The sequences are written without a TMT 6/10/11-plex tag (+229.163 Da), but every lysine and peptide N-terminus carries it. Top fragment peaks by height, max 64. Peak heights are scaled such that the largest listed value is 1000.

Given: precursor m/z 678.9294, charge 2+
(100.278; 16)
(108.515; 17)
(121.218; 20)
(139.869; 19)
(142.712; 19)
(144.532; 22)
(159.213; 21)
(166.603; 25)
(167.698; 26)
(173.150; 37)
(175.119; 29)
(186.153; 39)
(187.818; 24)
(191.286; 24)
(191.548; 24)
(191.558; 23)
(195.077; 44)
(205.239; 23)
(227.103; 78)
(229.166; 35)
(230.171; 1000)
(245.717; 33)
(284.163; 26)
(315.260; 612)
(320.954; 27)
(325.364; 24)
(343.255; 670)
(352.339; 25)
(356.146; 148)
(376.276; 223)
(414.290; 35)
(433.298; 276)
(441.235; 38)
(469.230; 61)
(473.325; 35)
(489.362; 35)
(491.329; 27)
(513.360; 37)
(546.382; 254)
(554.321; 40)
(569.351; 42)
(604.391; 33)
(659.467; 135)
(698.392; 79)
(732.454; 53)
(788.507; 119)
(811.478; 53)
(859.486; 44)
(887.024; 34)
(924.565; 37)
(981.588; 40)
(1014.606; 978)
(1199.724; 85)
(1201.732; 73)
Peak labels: 227.103 int. PE | 230.171 cleaved tag | 315.260 a1 | 343.255 b1 | 356.146 int. PEE | 376.276 y1 | 433.298 y2 | 469.230 int. PEEI | 546.382 y3 | 569.351 b3 | 659.467 y4 | 698.392 b4 | 788.507 y5 | 811.478 b5 | 924.565 b6 | 981.588 b7 | 1014.606 y7
Proposed peptide: IPEEILGK - 0.99
Elemental formula: C57[13C]8H111N11[15N]2O17; Theoretical neutral mass: 1355.8430 Da; Bonds covered: 6 of 7; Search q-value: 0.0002; Observed mass: 1355.844 Da; Order not fixed by the main ion series: P2-E3

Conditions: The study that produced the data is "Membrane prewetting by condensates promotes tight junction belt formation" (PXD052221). The sample derives from Canis lupus familiaris. Conditions of this sample: strain: MDCK-II. The digesting enzyme was trypsin. MS instrument: Orbitrap Fusion Lumos.